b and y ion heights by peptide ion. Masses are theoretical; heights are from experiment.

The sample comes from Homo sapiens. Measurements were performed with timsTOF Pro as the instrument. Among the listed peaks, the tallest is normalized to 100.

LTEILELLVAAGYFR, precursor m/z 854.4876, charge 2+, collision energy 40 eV
215.139 100 b2
344.182 39 b3
457.266 28 b4
485.251 28 y3
542.272 25 y4
570.350 24 b5
613.309 32 y5
684.346 41 y6
699.392 39 b6
783.415 40 y7
812.476 46 b7
896.499 42 y8
925.560 32 b8
1009.583 36 y9
1024.629 18 b9
1095.666 15 b10
1138.625 37 y10
1251.710 26 y11

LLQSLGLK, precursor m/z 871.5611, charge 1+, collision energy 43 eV
317.218 100 y3
355.234 45 b3
430.302 29 y4
442.266 21 b4
517.334 84 y5
612.372 66 b6
645.393 38 y6
725.456 29 b7
758.477 13 y7

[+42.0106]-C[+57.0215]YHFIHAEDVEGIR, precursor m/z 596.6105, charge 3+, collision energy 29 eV
345.224 48 y3
474.267 100 y4
573.336 55 y5
722.304 61 b11++
1100.462 50 b8
1215.489 26 b9

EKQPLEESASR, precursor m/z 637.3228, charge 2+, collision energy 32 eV
386.203 100 b3
549.263 58 y5
678.305 38 y6
888.442 60 y8
1016.501 61 y9

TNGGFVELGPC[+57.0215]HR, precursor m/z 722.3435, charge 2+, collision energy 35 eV
569.261 67 y4
576.278 83 b6
626.283 70 y5
739.367 87 y6
868.409 100 y7
967.478 63 y8
1114.546 46 y9
1171.568 64 y10
1228.589 50 y11